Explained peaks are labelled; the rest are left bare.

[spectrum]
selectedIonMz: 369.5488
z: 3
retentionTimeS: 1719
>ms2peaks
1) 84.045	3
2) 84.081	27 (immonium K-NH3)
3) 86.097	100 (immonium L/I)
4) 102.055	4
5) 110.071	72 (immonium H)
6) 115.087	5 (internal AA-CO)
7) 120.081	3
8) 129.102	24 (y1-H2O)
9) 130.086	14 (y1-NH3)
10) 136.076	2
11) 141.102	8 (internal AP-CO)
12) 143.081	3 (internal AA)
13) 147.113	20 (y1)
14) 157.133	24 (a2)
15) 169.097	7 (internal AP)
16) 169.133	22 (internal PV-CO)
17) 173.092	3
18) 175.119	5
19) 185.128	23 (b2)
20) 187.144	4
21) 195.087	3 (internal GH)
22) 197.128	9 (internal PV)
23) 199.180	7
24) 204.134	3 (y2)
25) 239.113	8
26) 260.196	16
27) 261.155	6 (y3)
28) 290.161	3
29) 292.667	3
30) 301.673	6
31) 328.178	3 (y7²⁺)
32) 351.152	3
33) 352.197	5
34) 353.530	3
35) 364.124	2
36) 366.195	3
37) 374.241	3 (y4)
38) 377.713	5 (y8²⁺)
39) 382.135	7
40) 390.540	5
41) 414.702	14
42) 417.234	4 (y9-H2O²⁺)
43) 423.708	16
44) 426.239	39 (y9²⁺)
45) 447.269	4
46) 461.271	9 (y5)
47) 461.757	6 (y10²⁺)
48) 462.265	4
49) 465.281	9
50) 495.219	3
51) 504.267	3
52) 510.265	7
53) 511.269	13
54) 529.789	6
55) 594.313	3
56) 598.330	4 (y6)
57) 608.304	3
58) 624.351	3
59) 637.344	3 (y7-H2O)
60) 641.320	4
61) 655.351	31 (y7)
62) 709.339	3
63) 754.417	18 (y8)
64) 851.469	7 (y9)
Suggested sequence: LAAPVGHSLGGK [secure]
Modifications: none | Theoretical neutral mass: 1105.6244 Da | Error: +0.2 ppm | Intensity explained: 72% | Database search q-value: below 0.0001 | Protein match: Pyruvate dehydrogenase (RAM_23065, A0A9R0U9W6) | Location: 222-233 | Neutral mass: 1105.625 Da
Apparently also in the isolation window: HTLLHEDLK (3+), giving b2 239.113, y2 260.196, b3 352.197, b4 465.281, y4 504.267, y5 641.320

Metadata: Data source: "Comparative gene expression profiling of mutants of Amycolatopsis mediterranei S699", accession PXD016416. Sample origin: Amycolatopsis mediterranei S699. Experimental condition: material: cells. The enzyme used for digestion was trypsin. Instrument | Q Exactive.